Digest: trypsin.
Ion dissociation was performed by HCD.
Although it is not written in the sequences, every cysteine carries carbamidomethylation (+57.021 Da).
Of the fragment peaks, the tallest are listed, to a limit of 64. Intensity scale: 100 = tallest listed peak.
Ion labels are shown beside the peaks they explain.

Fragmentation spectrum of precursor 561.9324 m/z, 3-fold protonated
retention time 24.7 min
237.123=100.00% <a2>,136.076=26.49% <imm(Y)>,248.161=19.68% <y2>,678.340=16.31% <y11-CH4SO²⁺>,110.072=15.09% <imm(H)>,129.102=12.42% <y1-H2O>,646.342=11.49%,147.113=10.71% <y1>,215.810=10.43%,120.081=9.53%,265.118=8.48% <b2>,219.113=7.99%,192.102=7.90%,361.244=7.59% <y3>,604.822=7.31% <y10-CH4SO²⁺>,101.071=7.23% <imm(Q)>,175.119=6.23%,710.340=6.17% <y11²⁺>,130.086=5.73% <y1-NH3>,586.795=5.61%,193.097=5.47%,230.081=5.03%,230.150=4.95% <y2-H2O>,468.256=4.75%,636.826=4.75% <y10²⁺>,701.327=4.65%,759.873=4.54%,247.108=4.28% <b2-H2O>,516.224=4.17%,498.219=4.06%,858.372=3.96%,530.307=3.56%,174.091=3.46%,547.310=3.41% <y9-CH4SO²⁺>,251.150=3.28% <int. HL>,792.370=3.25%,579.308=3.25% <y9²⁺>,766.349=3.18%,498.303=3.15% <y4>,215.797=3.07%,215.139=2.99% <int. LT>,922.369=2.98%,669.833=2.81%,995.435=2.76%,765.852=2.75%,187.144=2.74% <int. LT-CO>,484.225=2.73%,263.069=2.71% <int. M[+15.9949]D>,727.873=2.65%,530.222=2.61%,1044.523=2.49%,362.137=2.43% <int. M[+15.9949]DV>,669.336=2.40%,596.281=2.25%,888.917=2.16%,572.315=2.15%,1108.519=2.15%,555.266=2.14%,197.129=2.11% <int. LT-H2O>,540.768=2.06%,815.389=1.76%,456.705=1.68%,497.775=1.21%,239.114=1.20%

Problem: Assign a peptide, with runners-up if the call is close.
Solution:
- TYM[+15.9949]DVM[+15.9949]REQHLTK (confident, 99%)